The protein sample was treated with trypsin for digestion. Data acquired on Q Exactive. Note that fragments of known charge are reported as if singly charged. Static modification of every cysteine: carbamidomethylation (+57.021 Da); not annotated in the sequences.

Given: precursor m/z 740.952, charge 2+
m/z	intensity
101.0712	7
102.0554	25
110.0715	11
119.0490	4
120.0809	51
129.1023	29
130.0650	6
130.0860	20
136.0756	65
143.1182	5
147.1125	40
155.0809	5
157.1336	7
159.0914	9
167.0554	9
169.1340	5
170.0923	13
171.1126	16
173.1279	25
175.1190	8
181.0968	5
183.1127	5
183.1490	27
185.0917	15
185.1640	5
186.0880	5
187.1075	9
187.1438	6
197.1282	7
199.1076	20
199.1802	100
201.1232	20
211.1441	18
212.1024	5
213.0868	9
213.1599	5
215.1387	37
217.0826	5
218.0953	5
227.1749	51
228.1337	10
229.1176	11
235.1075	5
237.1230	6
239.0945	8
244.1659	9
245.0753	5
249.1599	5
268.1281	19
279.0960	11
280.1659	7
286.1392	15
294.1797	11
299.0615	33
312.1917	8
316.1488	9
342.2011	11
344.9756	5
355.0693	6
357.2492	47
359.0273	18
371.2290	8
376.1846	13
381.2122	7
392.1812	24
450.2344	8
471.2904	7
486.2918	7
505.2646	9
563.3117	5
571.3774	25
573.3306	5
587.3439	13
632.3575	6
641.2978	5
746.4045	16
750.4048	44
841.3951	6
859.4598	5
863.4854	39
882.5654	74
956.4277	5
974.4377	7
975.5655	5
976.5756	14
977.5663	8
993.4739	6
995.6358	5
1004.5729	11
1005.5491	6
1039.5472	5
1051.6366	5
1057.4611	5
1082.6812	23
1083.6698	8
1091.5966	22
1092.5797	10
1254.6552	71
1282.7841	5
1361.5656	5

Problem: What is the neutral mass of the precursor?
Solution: Computed: 1479.889 Da. Method: (m/z − 1.00728) × 2.

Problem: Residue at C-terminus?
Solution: The residue is lysine (K).

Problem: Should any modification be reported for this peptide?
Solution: Modifications to report: none.

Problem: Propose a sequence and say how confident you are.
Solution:
1. TPSISLPLTPLTLK	very high, 99%

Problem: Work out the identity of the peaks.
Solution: y1-H2O+ = 129.10; y1-NH3+ = 130.09; y1+ = 147.11; a2+ = 171.11; b2-H2O+ = 181.10; b2+ = 199.11; b3-H2O+ = 268.13; b3+ = 286.14; b4-H2O+ = 381.21; y5+ = 571.38; y8+ = 882.57; y10+ = 1082.68; y12+ = 1282.78

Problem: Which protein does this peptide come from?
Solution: Proline-, glutamic acid- and leucine-rich protein 1 (pelp1, A0AA52KV99), residues 605 to 618.

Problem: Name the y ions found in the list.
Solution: y1, y5, y8, y10 and y12.

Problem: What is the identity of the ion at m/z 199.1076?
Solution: That peak, m/z 199.1076, is b2+: the first 2 residues (TP), charge 1+.

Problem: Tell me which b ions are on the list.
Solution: b2 and b3.